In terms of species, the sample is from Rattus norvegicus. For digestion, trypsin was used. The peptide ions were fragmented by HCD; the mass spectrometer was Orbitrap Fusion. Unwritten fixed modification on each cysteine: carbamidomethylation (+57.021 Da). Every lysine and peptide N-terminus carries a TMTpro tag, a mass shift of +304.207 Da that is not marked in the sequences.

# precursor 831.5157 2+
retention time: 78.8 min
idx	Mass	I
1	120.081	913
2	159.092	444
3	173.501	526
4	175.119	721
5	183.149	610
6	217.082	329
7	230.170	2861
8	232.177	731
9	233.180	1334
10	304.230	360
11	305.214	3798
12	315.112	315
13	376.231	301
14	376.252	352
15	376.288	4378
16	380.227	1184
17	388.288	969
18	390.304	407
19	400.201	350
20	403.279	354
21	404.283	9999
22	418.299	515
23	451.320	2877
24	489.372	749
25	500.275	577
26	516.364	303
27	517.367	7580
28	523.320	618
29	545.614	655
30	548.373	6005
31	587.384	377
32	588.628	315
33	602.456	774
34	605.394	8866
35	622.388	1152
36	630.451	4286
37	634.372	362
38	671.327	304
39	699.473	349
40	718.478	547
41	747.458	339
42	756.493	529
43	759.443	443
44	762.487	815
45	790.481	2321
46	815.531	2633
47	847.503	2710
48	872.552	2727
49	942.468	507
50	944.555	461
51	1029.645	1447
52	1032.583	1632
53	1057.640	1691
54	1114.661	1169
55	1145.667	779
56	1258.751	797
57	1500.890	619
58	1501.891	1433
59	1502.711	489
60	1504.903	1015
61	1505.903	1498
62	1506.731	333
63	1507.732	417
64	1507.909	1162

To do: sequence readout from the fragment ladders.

The precursor ion at m/z 831.5157 carries charge 2+, so its neutral mass is 1661.017 Da.

Reading from the C-terminal end, the y series starts at water plus a proton (19.018):
y1 451.320: +432.302 = K(+304.21)
y2 548.373: +97.053 = P
y3 605.394: +57.021 = G
y4 718.478: +113.084 = L/I
y5 815.531: +97.053 = P
y6 872.552: +57.021 = G
y7 1032.583: +160.031 = C(+57.02)
y8 1145.667: +113.084 = L/I
y9 1258.751: +113.084 = L/I
MH+ exceeds the last y ion by 403.27, corresponding to V with the terminal +304.21

b series read N-terminus first; origin at a proton (1.007):
b1 404.283: +403.276 = V with the terminal +304.21
b2 517.367: +113.084 = L/I
b3 630.451: +113.084 = L/I
b4 790.481: +160.030 = C(+57.02)
b5 847.503: +57.022 = G
b6 944.555: +97.052 = P
b7 1057.640: +113.085 = L/I
b8 1114.661: +57.021 = G
What remains between the final b ion and the whole peptide (MH+, less water)? 529.35 = a gap that could be K(+304.21) + P

The sequence assigned to this spectrum is VLLCGPIGPK, and its computed mass is 1661.020 Da. The masses do not tell L from I, so that choice is not read from the ladders.

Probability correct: 0.99
Matched peaks:
305.21: whole tag
315.11: internal CGP
376.29: a1
404.28: b1
451.32: y1
489.37: a2
517.37: b2
548.37: y2
587.38: y3-H2O
602.46: a3
605.39: y3
630.45: b3
718.48: y4
762.49: a4
790.48: b4
815.53: y5
847.50: b5
872.55: y6
944.56: b6
1029.65: a7
1032.58: y7
1057.64: b7
1114.66: b8
1145.67: y8
1258.75: y9